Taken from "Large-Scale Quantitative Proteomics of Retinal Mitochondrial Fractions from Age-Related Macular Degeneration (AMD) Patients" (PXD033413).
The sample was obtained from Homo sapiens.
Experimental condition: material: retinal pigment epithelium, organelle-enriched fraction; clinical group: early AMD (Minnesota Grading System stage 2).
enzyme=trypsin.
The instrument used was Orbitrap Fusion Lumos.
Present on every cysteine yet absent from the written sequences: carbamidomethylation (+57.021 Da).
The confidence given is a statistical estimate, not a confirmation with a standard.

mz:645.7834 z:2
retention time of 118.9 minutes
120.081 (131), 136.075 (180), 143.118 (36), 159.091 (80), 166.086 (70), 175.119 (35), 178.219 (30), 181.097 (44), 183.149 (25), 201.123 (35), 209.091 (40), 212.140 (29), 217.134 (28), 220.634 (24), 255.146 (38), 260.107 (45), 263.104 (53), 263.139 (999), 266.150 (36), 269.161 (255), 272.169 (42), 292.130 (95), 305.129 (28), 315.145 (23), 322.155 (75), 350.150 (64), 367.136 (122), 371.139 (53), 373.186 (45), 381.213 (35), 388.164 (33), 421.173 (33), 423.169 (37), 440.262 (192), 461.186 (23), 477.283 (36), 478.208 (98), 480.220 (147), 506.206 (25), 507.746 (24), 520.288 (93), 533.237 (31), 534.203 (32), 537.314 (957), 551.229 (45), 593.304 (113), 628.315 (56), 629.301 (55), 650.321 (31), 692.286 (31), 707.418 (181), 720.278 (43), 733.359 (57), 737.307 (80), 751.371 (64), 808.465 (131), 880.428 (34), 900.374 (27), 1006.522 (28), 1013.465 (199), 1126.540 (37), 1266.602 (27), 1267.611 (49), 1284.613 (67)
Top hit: WYQMGAYQPF
Est. probability: 0.99
Elemental formula: C63H79N13O15S; Share of listed intensity explained: 36%; Protein match: Neutral alpha-glucosidase AB (GANAB, Q14697); Residues: 663-672; Residues whose order the peaks leave open: W1-Y2, M4-A6
Interpreted peaks:
120.081 (131) <imm(F)>, 136.075 (180) <imm(Y)>, 143.118 (36) <?>, 159.091 (80) <imm(W)>, 166.086 (70) <y1>, 175.119 (35) <?>, 178.219 (30) <?>, 181.097 (44) <?>, 183.149 (25) <?>, 201.123 (35) <?>, 209.091 (40) <?>, 212.140 (29) <?>, 217.134 (28) <?>, 220.634 (24) <?>, 255.146 (38) <?>, 260.107 (45) <int(MGA)>, 263.104 (53) <?>, 263.139 (999) <y2>, 266.150 (36) <?>, 269.161 (255) <?>, 272.169 (42) <?>, 292.130 (95) <int(GAY)>, 305.129 (28) <?>, 315.145 (23) <?>, 322.155 (75) <a2>, 350.150 (64) <b2>, 367.136 (122) <?>, 371.139 (53) <?>, 373.186 (45) <y3-H2O>, 381.213 (35) <?>, 388.164 (33) <int(QMGA)>, 421.173 (33) <?>, 423.169 (37) <int(YQM)>, 440.262 (192) <?>, 461.186 (23) <b3-NH3>, 477.283 (36) <?>, 478.208 (98) <b3>, 480.220 (147) <?>, 506.206 (25) <?>, 507.746 (24) <?>, 520.288 (93) <?>, 533.237 (31) <?>, 534.203 (32) <?>, 537.314 (957) <?>, 551.229 (45) <?>, 593.304 (113) <?>, 628.315 (56) <?>, 629.301 (55) <?>, 650.321 (31) <?>, 692.286 (31) <?>, 707.418 (181) <?>, 720.278 (43) <b6-NH3>, 733.359 (57) <?>, 737.307 (80) <b6>, 751.371 (64) <?>, 808.465 (131) <?>, 880.428 (34) <?>, 900.374 (27) <b7>, 1006.522 (28) <?>, 1013.465 (199) <?>, 1126.540 (37) <?>, 1266.602 (27) <?>, 1267.611 (49) <?>, 1284.613 (67) <?>